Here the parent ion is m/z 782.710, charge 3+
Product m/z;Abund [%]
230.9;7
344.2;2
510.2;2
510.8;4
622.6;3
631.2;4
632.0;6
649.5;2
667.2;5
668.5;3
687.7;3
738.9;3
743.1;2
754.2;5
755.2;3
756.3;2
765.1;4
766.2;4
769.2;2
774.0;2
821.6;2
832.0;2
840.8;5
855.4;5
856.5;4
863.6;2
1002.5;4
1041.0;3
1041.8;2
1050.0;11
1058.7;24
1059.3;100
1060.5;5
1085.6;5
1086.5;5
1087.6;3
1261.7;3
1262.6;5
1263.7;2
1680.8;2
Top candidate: ADDTFEALRIEPFSSPPELPD 0.90
Mods: none | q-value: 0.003 | Source protein: Elongin-B (Elob, P62869) | Position in protein: 81-101 | Neutral mass: 2345.108 Da | Peptide ends: one end was not made by the enzyme | Residues whose order the peaks leave open: A1-E11, P12-S14, P16-E18, P20-D21
Fragment assignments: 230.9: y2, 344.2: y3, 667.2: y6, 754.2: y7, 1085.6: y10, 1261.7: b11, 631.2: b11^2, 1058.7: b19^2

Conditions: The sample was taken from Mus musculus. The sample: strain: embryonic stem cells; material: nuclear extract; genotype: wild type; treatment: anti-Elongin A antibody pull-down; extract: co-immunoprecipitation, in-gel trypsin digest. Digestion was done with trypsin. Mass spectrometer: LTQ Orbitrap Velos. Fragmentation method: CID. Fragment m/z values are accurate only to about 0.5.